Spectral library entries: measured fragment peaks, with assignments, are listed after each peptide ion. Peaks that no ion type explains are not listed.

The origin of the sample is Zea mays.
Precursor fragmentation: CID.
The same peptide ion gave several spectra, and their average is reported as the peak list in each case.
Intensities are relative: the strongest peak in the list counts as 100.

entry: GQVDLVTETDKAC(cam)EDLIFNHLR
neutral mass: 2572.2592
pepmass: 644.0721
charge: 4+
mz	I	label
539.293	28	y4
654.638	37	y16+++
654.980	22	y16+++ 13C
686.363	82	y5
687.662	25	y17+++
725.360	30	y18+++
758.373	18	y12++
796.728	17	y20+++
799.448	56	y6
866.431	19	y14++
912.526	21	y7
913.515	11	y7 13C
972.955	15	y16-NH3++
981.458	67	y16++
981.959	100	y16++ 13C
1030.992	22	y17++
1145.040	12	y19++
1156.595	13	y9
Reliability: almost certain, 99%

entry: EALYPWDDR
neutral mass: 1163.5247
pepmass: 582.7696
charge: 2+
mz	I	label
201.085	4	b2
290.142	6	y2
314.166	7	b3
344.651	9	y5++
405.168	4	y3
426.179	3	y6++
591.243	11	y4
670.285	3	y5-H2O
671.271	5	y5-NH3
688.294	100	y5
851.356	27	y6
964.438	11	y7
Reliability: almost certain, 99%